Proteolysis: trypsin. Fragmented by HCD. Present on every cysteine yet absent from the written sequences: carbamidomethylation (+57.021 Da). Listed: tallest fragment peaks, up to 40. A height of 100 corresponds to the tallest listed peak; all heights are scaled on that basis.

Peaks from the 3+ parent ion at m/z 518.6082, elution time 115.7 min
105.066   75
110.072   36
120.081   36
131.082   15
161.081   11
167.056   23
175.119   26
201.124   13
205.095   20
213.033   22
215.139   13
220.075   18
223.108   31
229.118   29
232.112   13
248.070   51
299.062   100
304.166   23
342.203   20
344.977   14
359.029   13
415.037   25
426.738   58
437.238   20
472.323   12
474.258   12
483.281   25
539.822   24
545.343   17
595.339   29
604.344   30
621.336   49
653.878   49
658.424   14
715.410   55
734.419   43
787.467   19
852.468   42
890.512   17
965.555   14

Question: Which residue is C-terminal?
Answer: R, that is, arginine.

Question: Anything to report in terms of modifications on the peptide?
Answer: No, there is none to report.

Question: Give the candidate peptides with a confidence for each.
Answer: SCVELLHNEALIR (secure)

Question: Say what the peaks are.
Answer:
175.119: y1
472.323: y4
715.410: y6
852.468: y7
426.738: y7²⁺
965.555: y8
483.281: y8²⁺
539.822: y9²⁺
604.344: y10²⁺
653.878: y11²⁺
248.070: b2
595.339: y10-H2O²⁺
220.075: a2
201.124: int. VE-CO
229.118: int. VE
342.203: int. VEL
110.072: imm H